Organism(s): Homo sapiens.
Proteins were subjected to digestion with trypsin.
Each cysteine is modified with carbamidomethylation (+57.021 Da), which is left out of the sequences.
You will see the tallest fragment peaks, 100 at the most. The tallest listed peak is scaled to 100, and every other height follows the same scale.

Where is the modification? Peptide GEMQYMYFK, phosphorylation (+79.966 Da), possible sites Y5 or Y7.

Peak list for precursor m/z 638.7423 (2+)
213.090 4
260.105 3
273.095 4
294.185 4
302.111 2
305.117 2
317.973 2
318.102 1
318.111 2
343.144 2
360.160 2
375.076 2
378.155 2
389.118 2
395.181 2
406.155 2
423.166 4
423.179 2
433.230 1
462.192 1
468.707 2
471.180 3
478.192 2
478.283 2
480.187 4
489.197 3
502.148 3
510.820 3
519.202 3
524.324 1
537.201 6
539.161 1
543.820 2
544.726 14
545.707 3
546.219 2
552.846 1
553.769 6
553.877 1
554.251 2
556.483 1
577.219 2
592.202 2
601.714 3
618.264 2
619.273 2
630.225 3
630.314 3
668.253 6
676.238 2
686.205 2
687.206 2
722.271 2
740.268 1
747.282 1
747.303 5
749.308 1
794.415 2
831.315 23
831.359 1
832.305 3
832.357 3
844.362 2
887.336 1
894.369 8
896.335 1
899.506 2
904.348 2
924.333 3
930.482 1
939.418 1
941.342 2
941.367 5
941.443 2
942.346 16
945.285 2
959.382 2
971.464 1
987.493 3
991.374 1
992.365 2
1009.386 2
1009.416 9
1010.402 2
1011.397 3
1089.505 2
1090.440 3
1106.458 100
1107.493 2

It is on Y7, making the peptide GEMQYMY[Phospho]FK. It is Y7, and not Y5, that fits y4 at 668.253 and b6 at 740.268.

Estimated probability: 0.99
Peak identities: 294.185 (y2), 537.201 (y3), 668.253 (y4), 831.315 (y5), 959.382 (y6), 480.187 (y6(2+)), 545.707 (y7(2+)), 318.111 (b3), 740.268 (b6), 519.202 (y3-H2O), 942.346 (y6-NH3), 601.714 (y8-NH3(2+)), 592.202 (b5-NH3), 722.271 (b6-H2O), 630.225 (p-NH3(2+)), 423.166 (internal MQY)